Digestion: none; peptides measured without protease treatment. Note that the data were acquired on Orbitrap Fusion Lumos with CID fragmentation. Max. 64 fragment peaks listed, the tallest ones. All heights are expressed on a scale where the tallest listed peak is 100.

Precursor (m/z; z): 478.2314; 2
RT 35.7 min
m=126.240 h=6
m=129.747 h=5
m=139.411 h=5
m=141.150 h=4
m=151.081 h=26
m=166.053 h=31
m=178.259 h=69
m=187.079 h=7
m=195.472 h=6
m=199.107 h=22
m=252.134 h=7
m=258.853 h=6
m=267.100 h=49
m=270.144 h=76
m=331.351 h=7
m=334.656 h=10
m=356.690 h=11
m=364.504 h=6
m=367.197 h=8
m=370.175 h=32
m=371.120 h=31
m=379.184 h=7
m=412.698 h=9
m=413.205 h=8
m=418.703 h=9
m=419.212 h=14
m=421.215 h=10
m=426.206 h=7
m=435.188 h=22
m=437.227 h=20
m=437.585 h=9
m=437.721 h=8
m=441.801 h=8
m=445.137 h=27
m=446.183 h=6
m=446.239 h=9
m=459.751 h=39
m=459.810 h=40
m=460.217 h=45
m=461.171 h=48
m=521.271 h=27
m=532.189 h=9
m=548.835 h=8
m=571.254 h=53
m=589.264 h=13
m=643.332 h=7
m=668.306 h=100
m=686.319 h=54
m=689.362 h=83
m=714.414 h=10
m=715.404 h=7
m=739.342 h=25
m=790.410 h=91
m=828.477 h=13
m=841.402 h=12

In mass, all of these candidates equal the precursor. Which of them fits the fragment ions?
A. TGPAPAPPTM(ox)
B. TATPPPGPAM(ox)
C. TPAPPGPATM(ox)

Final answer: C, TPAPPGPATM(ox).

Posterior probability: 99%
Fragment assignments:
y1: 166.053
y2: 267.100
y4: 435.188
y6: 589.264
y7: 686.319
b2: 199.107
b3: 270.144
b4: 367.197
b6: 521.271
b8: 689.362
b9: 790.410
y6-H2O: 571.254
y7-H2O: 668.306
y8-H2O: 739.342
b3-H2O: 252.134
b5-H2O: 446.239